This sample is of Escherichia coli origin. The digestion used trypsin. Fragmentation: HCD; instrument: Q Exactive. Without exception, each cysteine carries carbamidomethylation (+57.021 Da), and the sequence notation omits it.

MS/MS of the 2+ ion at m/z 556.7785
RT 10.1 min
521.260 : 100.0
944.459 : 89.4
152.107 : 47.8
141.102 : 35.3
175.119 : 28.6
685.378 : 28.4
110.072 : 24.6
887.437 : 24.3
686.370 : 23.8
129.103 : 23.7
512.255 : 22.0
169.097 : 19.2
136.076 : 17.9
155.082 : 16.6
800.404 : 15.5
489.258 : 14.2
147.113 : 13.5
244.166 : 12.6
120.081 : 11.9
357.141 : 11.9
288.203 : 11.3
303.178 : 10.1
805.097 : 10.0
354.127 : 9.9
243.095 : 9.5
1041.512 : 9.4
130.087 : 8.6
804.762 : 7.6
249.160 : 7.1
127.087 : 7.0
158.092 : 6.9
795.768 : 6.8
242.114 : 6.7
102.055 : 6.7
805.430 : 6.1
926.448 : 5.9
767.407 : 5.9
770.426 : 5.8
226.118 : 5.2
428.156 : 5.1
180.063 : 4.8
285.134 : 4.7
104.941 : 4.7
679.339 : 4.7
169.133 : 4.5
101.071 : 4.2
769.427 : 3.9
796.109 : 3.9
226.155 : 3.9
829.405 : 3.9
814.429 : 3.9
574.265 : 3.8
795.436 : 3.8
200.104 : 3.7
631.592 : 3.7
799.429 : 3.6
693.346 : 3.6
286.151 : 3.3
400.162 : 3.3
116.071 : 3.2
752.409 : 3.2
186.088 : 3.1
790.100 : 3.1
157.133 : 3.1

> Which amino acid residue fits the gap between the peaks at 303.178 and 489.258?
Peak-to-peak difference 186.080; matches tryptophan (W), residue mass 186.079.

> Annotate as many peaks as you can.
y1 +R 175.119, y2 +Q 303.178, y3 +W 489.258, y4 +K[+68.0262] 685.378, y5 +D 800.404, y6 +S 887.437, y7 +G 944.459, y8 +P 1041.512, y8++ 521.260, b2 +AP 169.097, b3 +G 226.118, y1-NH3 158.092, y2-NH3 286.151, y7-H2O 926.448, y8-H2O++ 512.255, a2 141.102, int PG-CO 127.087, int PG 155.082, int PGS 242.114, int PGSD 357.141, imm Q 101.071

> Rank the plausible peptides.
APGSDK[+68.0262]WQR 99%